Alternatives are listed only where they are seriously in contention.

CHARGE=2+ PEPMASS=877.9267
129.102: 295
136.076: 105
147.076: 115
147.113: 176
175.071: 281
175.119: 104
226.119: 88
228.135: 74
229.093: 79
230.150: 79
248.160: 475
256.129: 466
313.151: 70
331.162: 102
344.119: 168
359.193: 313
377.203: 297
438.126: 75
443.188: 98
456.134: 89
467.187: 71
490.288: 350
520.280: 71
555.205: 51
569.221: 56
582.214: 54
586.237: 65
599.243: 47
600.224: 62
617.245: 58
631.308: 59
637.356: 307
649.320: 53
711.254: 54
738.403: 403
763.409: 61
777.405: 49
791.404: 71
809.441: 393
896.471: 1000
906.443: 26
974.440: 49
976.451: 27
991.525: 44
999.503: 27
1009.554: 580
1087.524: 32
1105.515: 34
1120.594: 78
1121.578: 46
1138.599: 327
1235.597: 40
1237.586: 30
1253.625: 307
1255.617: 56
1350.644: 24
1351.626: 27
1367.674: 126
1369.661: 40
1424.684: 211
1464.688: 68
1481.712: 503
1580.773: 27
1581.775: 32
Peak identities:
896.47	y8
1009.55	y9
1481.71	y14
248.16	y2
256.13	b3-H2O
738.40	y6
809.44	y7
490.29	y4
1138.60	y10
359.19	y3-H2O
637.36	y5
1253.63	y11
377.20	y3
129.10	y1-H2O
175.07	b2
1424.68	y13
147.11	y1
344.12	internal-GGND
1367.67	y12
147.08	a2
331.16	b4
229.09	internal-GGN
230.15	y2-H2O
1120.59	y10-H2O
313.15	b4-H2O
1464.69	y14-NH3
600.22	b7-NH3
599.24	b7-H2O
1121.58	y10-NH3
1581.78	y15 isotope
1580.77	y15
1350.64	y12-NH3
Best candidate: SSVGGNDELSATFLETK
ID confidence: very strong, 99%
PTMs: none
Molecular formula: C74H119N19O30
Calculated mass: 1753.8370 Da
Precursor mass error: +1.0 ppm
Matched intensity: 81%
Protein: E3 SUMO-protein ligase RanBP2 (Ranbp2, Q9ERU9)
Residues: 271-287

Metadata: Derived from Mus musculus. Sample details: material: nuclear extract; extract: GFP-trap immunoprecipitate. Cleaved with trypsin. Fragmentation by HCD; spectra measured on Q Exactive HF-X.